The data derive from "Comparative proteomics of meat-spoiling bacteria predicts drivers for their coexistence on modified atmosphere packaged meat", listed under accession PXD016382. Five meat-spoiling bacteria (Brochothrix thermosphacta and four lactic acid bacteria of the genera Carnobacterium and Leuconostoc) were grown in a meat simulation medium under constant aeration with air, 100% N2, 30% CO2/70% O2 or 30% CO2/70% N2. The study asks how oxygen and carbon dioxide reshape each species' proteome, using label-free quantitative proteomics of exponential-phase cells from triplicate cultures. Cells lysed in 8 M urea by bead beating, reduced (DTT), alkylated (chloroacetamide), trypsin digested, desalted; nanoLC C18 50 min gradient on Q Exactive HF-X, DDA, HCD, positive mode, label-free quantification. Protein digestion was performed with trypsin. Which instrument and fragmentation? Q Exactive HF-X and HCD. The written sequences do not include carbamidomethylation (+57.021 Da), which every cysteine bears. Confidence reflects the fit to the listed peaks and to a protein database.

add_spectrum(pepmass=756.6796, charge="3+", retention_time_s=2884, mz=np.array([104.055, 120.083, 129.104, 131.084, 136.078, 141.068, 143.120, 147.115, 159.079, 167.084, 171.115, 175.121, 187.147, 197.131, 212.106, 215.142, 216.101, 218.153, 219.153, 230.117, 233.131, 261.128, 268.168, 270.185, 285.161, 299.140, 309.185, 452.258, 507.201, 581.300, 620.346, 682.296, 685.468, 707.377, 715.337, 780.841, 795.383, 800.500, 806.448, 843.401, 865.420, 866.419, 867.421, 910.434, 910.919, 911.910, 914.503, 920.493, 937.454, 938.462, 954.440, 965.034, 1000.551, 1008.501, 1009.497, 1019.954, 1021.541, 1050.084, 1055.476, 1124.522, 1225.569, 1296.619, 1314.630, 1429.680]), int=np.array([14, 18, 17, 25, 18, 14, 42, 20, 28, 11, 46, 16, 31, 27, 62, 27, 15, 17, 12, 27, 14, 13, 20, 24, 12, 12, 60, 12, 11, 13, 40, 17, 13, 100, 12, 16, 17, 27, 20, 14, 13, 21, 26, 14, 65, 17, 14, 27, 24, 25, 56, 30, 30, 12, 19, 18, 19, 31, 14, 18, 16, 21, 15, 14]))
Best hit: ASAMSPYMN(+0.98)DKEVFDEYAAK
Reliability: 98%
Other contenders: none
Modified residues: deamidation on N9 | Chemical formula: C99H146N22O35S2 | Calculated mass: 2266.9762 Da | Precursor mass error: +17.9 ppm | Share of listed intensity explained: 35% | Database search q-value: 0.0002 | Protein's organism: Carnobacterium divergens | Neutral mass: 2267.017 Da | Order not fixed by the main ion series: A1-S2, P6-M8, D10-V13, F14-D15, Y17-A18
Ions assigned: {"imm M": 104.055, "imm F": 120.083, "y_1-H2O": 129.104, "a_2": 131.084, "imm Y": 136.078, "b_2-H2O": 141.068, "y_1": 147.115, "b_2": 159.079, "b_3-H2O": 212.106, "y_2": 218.153, "b_3": 230.117, "y_4": 452.258, "int. PYMN(+0.98)": 507.201, "y_5": 581.300, "y_12++": 715.337, "y_7": 843.401, "y_15++": 910.919, "y_16++": 954.440, "y_17++": 1019.954, "y_18++": 1055.476, "y_11-H2O": 1296.619, "y_11": 1314.630, "y_12": 1429.680}